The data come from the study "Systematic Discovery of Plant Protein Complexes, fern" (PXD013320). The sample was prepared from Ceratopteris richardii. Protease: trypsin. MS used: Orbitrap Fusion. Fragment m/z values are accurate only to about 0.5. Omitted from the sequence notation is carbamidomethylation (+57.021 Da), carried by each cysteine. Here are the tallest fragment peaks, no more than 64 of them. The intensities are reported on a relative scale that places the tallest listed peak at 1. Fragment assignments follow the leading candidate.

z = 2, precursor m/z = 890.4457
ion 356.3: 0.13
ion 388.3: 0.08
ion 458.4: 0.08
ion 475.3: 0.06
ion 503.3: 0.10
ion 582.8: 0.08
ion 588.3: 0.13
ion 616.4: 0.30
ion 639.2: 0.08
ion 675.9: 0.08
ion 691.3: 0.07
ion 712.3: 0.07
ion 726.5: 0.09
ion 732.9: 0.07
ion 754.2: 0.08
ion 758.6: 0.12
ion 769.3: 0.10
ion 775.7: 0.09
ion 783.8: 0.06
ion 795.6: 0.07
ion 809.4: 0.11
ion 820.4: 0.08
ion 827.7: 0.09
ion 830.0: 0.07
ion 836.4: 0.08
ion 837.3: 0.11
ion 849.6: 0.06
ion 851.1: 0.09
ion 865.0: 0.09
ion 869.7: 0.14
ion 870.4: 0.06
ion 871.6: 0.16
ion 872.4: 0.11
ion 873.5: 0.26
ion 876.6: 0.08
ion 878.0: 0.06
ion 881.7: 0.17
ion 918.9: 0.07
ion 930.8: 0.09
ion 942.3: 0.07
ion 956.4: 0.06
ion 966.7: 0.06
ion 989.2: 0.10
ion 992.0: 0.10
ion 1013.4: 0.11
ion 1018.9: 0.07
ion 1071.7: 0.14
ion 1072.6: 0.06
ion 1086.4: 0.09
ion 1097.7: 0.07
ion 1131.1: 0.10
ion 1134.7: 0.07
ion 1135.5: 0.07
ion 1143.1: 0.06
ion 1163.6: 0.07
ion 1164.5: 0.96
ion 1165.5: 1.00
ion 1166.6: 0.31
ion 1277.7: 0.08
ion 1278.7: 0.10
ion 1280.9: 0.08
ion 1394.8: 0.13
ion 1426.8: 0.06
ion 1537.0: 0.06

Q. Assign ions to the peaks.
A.
b3+	356.3
a4+	475.3
b4+	503.3
y10++	582.8
a5+	588.3
b5+	616.4
y11++	639.2
y13++	769.3
y7+	809.4
p-H2O++	881.7
b9+	1134.7
y10+	1164.5
y11+	1277.7

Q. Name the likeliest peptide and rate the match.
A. LELFLPEEYPM(+15.99)SAPK
Conf.: 0.99

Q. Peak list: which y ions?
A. y7, y10, y11 and y13.